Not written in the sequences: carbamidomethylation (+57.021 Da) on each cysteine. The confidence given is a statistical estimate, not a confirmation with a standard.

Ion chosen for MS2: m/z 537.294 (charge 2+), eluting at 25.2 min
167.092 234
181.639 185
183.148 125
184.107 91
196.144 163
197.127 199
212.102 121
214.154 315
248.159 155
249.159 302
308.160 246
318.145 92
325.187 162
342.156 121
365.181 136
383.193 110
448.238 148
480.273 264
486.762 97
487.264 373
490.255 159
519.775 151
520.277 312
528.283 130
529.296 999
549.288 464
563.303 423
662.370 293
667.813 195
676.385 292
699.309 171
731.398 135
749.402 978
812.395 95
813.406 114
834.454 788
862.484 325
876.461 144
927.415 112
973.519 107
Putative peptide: NPLSLTEATK
Reliability: 99%
Alternatives: n/a
Chemical formula: C46H80N12O17; Bond coverage: 7 of 9; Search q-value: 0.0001; Protein: Nucleoporin NUP2 (NUP2, P32499); Protein positions: 263-272; Order taken from the database: E7-A8, T9-K10
Peak annotations:
ion	m/z
a2	184.107
b2	212.102
y2	248.159
b3-NH3	308.160
b3	325.187
y4	448.238
y9++	480.273
precursor-H2O++	528.283
y5	549.288
y6	662.370
y7-H2O	731.398
y7	749.402
y8	862.484

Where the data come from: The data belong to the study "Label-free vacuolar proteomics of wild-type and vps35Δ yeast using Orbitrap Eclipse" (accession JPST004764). Source organism: Saccharomyces cerevisiae. Recorded for this sample: strain: BY4741; material: isolated vacuoles; genotype: vps35 deletion; time: stationary phase. Proteins were digested with trypsin. Spectra from Orbitrap Eclipse, fragmentation method HCD.